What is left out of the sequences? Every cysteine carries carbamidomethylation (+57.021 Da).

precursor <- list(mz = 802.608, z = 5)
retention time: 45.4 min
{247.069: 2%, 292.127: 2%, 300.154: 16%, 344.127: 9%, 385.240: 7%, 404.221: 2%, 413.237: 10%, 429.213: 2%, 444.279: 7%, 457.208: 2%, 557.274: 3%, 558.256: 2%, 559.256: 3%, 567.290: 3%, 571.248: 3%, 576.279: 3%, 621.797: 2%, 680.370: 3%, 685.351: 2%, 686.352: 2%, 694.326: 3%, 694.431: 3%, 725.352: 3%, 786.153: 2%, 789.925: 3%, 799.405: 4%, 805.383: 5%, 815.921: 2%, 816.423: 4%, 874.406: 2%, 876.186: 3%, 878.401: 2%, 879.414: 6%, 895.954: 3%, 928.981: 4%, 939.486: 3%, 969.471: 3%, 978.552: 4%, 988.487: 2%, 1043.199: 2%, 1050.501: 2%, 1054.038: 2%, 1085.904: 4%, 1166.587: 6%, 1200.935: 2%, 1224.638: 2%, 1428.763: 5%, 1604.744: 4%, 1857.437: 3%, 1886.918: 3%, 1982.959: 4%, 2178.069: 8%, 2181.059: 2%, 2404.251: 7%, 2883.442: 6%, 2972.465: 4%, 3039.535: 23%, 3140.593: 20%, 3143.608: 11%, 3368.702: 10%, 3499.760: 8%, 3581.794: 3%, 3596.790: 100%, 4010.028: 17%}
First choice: IGELPMDITGVVSNHPAQTYAHVDLSGLDFHHLPVTK (90%)
Molecular formula: C180H278N48O54S
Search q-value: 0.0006
Order not shown by the fragments: I1-E3, D7-I8, G10-V11, V12-H22, D24-D29, F30-H31, H32-L33, P34-K37
Assigned peaks:
{247.069: 2% "?", 292.127: 2% "?", 300.154: 16% "b3", 344.127: 9% "internal PMD", 385.240: 7% "?", 404.221: 2% "?", 413.237: 10% "b4", 429.213: 2% "?", 444.279: 7% "y4", 457.208: 2% "internal LPMD", 557.274: 3% "?", 558.256: 2% "internal PMDIT", 559.256: 3% "?", 567.290: 3% "?", 571.248: 3% "?", 576.279: 3% "?", 621.797: 2% "?", 680.370: 3% "?", 685.351: 2% "?", 686.352: 2% "?", 694.326: 3% "?", 694.431: 3% "y6", 725.352: 3% "?", 786.153: 2% "?", 789.925: 3% "y14 2+", 799.405: 4% "?", 805.383: 5% "?", 815.921: 2% "?", 816.423: 4% "?", 874.406: 2% "?", 876.186: 3% "?", 878.401: 2% "?", 879.414: 6% "?", 895.954: 3% "?", 928.981: 4% "?", 939.486: 3% "?", 969.471: 3% "?", 978.552: 4% "y8", 988.487: 2% "?", 1043.199: 2% "?", 1050.501: 2% "?", 1054.038: 2% "?", 1085.904: 4% "?", 1166.587: 6% "b22 2+", 1200.935: 2% "?", 1224.638: 2% "?", 1428.763: 5% "?", 1604.744: 4% "?", 1857.437: 3% "?", 1886.918: 3% "?", 1982.959: 4% "?", 2178.069: 8% "b21-NH3", 2181.059: 2% "?", 2404.251: 7% "?", 2883.442: 6% "y26", 2972.465: 4% "?", 3039.535: 23% "y28", 3140.593: 20% "y29", 3143.608: 11% "?", 3368.702: 10% "y31", 3499.760: 8% "y32", 3581.794: 3% "?", 3596.790: 100% "y33", 4010.028: 17% "?"}

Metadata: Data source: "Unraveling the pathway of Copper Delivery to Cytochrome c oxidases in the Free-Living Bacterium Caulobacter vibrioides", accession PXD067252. Species: Caulobacter vibrioides NA1000. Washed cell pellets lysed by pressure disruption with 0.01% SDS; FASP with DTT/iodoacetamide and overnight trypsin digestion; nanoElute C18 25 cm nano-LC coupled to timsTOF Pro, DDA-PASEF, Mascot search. Sample conditions: strain: NA1000; material: whole cells. The proteins were cleaved with trypsin. Analysis was carried out on timsTOF Pro.